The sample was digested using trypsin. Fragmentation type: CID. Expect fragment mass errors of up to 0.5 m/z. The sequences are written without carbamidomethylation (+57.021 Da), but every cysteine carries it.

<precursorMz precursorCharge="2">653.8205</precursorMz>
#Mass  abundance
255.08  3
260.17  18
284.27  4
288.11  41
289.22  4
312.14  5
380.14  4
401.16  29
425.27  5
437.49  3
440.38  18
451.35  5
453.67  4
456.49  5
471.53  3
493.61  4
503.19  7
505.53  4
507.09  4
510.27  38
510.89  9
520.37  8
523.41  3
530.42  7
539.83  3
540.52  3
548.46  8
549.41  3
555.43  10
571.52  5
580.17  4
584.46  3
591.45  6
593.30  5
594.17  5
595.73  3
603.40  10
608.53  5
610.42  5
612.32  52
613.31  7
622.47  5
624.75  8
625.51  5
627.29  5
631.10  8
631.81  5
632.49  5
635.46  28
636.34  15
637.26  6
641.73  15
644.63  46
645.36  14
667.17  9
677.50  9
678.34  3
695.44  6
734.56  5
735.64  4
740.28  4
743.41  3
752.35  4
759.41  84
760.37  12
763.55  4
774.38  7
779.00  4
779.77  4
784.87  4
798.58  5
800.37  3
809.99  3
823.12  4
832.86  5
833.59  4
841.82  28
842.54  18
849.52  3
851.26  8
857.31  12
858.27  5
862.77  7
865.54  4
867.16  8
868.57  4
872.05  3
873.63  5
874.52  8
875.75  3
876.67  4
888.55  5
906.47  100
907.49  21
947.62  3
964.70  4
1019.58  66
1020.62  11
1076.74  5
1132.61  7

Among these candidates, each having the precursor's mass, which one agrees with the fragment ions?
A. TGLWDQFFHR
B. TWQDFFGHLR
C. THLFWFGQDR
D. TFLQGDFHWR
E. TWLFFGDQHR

Final answer: E, TWLFFGDQHR. Counting the matched b and y ions gives 6 for A, 7 for B, 5 for C, 4 for D and 18 for E.

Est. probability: 0.99
Annotation: y2+ = 312.14; y3+ = 440.38; y4+ = 555.43; y5+ = 612.32; y6+ = 759.41; y7+ = 906.47; y8+ = 1019.58; y8++ = 510.27; y9++ = 603.40; b2+ = 288.11; b3+ = 401.16; b4+ = 548.46; b5+ = 695.44; b6+ = 752.35; b9+ = 1132.61; y7-H2O+ = 888.55; b4-H2O+ = 530.42; b5-H2O+ = 677.50; b7-H2O+ = 849.52; a2+ = 260.17; a4+ = 520.37; parent-H2O++ = 644.63; b4+ 13C = 549.41; y5+ 13C = 613.31; b5-H2O+ 13C = 678.34; y6+ 13C = 760.37; y7+ 13C = 907.49; y8+ 13C = 1020.62